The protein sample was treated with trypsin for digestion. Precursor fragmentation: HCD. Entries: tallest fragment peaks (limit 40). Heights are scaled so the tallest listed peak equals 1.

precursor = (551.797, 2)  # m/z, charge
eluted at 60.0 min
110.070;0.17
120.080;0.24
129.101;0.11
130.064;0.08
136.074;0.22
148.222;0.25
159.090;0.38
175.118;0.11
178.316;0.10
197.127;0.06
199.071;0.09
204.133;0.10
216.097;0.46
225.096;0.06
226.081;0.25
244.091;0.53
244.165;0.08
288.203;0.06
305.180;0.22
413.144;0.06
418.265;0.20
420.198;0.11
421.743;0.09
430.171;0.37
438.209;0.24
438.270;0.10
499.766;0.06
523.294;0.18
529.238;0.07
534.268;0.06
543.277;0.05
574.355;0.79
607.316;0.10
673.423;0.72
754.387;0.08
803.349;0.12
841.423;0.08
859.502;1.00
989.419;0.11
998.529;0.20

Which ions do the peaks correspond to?
204.133: y2, 305.180: y3, 418.265: y4, 574.355: y6, 673.423: y7, 859.502: y8, 244.091: b2, 430.171: b3, 529.238: b4, 129.101: y1-H2O, 421.743: y8-NH3 2+, 226.081: b2-H2O, 413.144: b3-NH3, 216.097: a2, 159.090: imm. W

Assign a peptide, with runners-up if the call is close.
NEWVGVLTGK (prob. 0.99)